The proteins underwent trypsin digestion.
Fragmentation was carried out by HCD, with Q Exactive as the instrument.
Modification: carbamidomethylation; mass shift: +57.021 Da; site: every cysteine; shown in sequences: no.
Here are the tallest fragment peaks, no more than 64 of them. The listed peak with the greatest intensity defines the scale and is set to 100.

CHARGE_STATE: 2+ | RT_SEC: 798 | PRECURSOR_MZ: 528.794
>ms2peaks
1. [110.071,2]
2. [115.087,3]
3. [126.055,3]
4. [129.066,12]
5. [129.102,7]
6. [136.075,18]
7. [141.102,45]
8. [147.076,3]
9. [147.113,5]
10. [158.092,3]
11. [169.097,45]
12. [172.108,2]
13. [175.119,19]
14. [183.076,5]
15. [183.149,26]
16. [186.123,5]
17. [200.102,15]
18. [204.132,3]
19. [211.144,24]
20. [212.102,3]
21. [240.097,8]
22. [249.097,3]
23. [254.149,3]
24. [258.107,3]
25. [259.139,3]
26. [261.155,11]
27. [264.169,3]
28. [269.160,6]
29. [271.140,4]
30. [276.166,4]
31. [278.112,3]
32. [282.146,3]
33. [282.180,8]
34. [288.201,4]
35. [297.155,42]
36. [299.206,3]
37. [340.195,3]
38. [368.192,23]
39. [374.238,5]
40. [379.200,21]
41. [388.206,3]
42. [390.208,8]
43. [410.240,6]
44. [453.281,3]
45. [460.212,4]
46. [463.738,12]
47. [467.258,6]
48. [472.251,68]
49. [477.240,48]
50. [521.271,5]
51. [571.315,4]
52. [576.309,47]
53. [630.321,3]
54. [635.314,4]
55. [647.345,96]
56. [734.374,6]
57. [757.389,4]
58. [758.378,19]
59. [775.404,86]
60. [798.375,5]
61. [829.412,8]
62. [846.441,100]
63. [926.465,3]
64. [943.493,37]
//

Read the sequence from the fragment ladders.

Neutral mass 1055.573 Da (precursor m/z 528.794, 2+).

y ladder as read from the C-terminus, with water plus a proton (19.018) as the base:
y1 175.119: +156.101 = R
y2 276.166: +101.047 = T
y3 390.208: +114.042 = N
y4 477.240: +87.032 = S
y5 576.309: +99.069 = V
y6 647.345: +71.036 = A
y7 775.404: +128.059 = Q
y8 846.441: +71.037 = A
y9 943.493: +97.052 = P
Remainder from the last y ion to MH+: 113.09 = L/I

Starting from a proton (1.007), the b series reads from the N-terminus:
b2 211.144: +210.137 = possibly L/I + P (order not shown)
b3 282.180: +71.036 = A
b4 410.240: +128.060 = Q

Matched to IPAQAVSNTR, 1055.572 Da calc. Caveat: nothing in these steps tells L from I.

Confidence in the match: 0.99
Ion assignments: 846.44 -> y8, 647.35 -> y6, 775.40 -> y7, 472.25 -> y9^2, 477.24 -> y4, 576.31 -> y5, 141.10 -> internal-PA-CO, 169.10 -> internal-PA, 297.16 -> internal-PAQ, 943.49 -> y9, 183.15 -> a2, 211.14 -> b2, 368.19 -> internal-PAQA, 379.20 -> y7-H2O^2, 758.38 -> y7-NH3, 175.12 -> y1, 200.10 -> internal-AQ, 463.74 -> y9-NH3^2, 829.41 -> y8-NH3, 282.18 -> b3, 390.21 -> y3, 467.26 -> internal-PAQAV, 410.24 -> b4, 276.17 -> y2, 757.39 -> y7-H2O, 460.21 -> y4-NH3, 271.14 -> internal-AQA, 388.21 -> y7^2, 158.09 -> y1-NH3, 264.17 -> b3-H2O, 926.47 -> y9-NH3, 630.32 -> y6-NH3, 259.14 -> y2-NH3, 172.11 -> internal-AQ-CO